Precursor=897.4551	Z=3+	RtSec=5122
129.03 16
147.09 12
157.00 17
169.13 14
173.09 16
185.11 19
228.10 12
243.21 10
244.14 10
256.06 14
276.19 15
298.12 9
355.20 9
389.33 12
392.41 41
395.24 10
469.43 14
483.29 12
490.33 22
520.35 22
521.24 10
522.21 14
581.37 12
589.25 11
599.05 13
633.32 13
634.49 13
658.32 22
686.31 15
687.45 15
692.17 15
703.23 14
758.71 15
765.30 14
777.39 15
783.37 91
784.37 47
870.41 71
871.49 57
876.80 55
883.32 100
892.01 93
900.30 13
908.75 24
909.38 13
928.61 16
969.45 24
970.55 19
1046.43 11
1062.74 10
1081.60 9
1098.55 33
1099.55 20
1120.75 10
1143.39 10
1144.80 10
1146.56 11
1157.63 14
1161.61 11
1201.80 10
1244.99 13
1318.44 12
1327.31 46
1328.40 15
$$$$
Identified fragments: 147.09 (y1), 389.33 (y4), 490.33 (y5), 589.25 (y6), 686.31 (y7), 783.37 (y8), 392.41 (y8^2), 870.41 (y9), 969.45 (y10), 1098.55 (y11), 692.17 (y14^2), 185.11 (b2), 256.06 (b3), 658.32 (b7), 1161.61 (b12), 129.03 (y1-H2O), 228.10 (a3), 765.30 (y15^2 or y8-H2O), 784.37 (y8 iso1), 970.55 (y10 iso1), 1099.55 (y11 iso1)
Plausible peptides:
1) LAASSEVTSLDSFGNLEVSPPVTANGK (prob. 0.99)
Modifications: none
Formula: C116H188N30O43
Monoisotopic mass: 2689.3447 Da
Precursor error: -0.4 ppm
Intensity explained: 39%
Neutral mass: 2689.343 Da
Residues the ladder does not order: L1-A2, S4-V7, T8-S12, G14-L16, A24-G26

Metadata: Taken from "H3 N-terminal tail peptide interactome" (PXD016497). Sampled organism(s): Xenopus laevis. Conditions of this sample: material: egg extract; extract: biotinylated H3.3 N-terminal tail peptide pull-down, streptavidin beads. Digestion enzyme: trypsin. MS instrument: Orbitrap Fusion | fragmentation: HCD. MS2 resolution: low (0.5 m/z tolerance).